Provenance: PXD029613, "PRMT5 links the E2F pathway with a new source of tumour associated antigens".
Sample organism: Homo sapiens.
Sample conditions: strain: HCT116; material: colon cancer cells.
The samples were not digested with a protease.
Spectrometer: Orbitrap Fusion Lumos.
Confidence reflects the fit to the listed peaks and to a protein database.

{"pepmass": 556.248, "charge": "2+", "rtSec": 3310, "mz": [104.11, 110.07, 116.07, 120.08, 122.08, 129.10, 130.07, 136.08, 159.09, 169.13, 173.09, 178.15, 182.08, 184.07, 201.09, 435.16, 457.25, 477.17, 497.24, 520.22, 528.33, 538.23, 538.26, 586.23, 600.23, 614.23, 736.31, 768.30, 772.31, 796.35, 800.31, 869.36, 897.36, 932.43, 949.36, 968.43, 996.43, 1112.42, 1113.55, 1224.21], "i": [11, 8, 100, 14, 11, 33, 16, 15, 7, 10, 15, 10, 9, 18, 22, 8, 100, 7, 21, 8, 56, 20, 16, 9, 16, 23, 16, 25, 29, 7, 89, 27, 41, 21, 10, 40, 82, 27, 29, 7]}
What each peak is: 116.07 y1; 201.09 b2; 614.23 b5; 800.31 b6; 897.36 b7; 996.43 b8; 736.31 b6-CH4SO; 932.43 b8-CH4SO; 173.09 a2; 586.23 a5; 772.31 a6; 869.36 a7; 968.43 a8; 600.23 int. EM(ox)HW; 110.07 imm(H); 159.09 imm(W)
Ranked matches:
#1 AEEM(ox)HWPVP	99%
Share of listed intensity explained: 53%
Source protein: SH3 domain-binding protein 2 (SH3BP2, P78314)
Organism: Homo sapiens
Measured neutral mass: 1110.481 Da
Residues whose order the peaks leave open: A1-E2, E3-H5